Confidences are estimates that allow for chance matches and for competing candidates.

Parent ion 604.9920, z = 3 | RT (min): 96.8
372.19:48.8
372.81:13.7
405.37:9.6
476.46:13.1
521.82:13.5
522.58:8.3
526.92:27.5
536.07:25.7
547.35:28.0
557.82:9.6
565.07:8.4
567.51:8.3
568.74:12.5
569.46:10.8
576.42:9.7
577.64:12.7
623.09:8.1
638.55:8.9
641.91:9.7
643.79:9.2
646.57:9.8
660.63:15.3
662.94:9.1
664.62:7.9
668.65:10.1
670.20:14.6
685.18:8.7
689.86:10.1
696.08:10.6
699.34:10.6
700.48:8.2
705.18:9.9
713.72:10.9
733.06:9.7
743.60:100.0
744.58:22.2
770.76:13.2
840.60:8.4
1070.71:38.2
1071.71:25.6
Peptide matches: {"DIRVLATDGEPVAAMVR": "confident, 99%"}
Monoisotopic mass: 1811.9564 Da
Precursor error: -1.2 ppm
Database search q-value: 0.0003
Organism: Haloferax volcanii
Residues whose order the peaks leave open: D1-A6, T7-E10, V16-R17
Fragment matches: 405.37 = y3+ | 476.46 = y4+ | 547.35 = y5+ | 646.57 = y6+ | 743.60 = y7+ | 372.19 = y7++ | 668.65 = b6+ | 1070.71 = b10+ | 536.07 = b10++ | 705.18 = b14++ | 770.76 = b15++ | 526.92 = b10-H2O++ | 660.63 = b13-H2O++ | 696.08 = b14-H2O++ | 744.58 = y7+ M+1 | 1071.71 = b10+ M+1

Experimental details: The sample material stems from Haloferax volcanii. Sample conditions: material: cytoplasmic extract, nickel affinity eluate; extract: His6-tag co-affinity isolation, tryptic digest. For digestion, trypsin was used. Instrument and fragmentation method: LTQ Orbitrap Velos, CID. Fragment tolerance: 0.5 m/z.